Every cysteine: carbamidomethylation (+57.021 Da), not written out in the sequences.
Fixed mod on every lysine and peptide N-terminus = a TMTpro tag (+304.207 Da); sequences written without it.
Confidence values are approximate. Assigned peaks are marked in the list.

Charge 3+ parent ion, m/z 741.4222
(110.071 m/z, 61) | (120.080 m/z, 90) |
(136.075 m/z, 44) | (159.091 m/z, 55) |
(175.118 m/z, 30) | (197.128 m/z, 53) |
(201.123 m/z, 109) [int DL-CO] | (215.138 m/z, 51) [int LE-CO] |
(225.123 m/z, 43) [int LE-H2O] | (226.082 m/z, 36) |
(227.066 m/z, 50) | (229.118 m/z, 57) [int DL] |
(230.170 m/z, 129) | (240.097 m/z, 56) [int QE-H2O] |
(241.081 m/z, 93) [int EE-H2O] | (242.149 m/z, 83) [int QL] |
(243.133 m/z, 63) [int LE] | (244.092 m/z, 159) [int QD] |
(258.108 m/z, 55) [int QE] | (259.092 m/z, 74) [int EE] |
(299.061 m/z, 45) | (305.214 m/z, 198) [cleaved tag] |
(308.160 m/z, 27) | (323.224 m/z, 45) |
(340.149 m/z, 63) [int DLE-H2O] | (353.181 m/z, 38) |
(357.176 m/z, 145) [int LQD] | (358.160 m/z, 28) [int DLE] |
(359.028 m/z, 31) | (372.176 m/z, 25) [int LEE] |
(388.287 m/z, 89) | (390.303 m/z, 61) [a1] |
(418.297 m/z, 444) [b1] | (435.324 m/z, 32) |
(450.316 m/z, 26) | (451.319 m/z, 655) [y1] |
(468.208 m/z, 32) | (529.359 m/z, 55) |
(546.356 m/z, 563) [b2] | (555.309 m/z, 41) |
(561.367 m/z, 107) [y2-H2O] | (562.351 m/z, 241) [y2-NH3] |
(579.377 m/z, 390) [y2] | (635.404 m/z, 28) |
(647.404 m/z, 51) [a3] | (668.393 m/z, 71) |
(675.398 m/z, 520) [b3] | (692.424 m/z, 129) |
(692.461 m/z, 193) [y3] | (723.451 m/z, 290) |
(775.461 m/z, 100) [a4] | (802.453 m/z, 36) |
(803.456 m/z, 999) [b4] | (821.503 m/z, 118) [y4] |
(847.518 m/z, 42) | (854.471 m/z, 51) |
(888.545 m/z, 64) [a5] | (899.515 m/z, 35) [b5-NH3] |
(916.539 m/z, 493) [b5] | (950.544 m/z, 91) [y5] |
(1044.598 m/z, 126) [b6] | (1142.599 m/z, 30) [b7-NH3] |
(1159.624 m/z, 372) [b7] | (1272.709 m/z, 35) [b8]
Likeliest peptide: LQEQLQDLEELQK (confident)
Mods: only the fixed ones | Chemical formula: C85[13C]14H166N20[15N]4O32 | Precursor mass error: -0.2 ppm | Share of listed intensity explained: 81% | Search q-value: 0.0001 | Neutral mass: 2221.245 Da

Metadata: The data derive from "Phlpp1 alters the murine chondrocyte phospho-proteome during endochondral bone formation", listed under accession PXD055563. Material from Mus musculus was analysed. Recorded for this sample: material: chondrocytes; extract: total protein (unenriched); fraction: 10. The digesting enzyme was trypsin. The measurements were made on Orbitrap Fusion Lumos.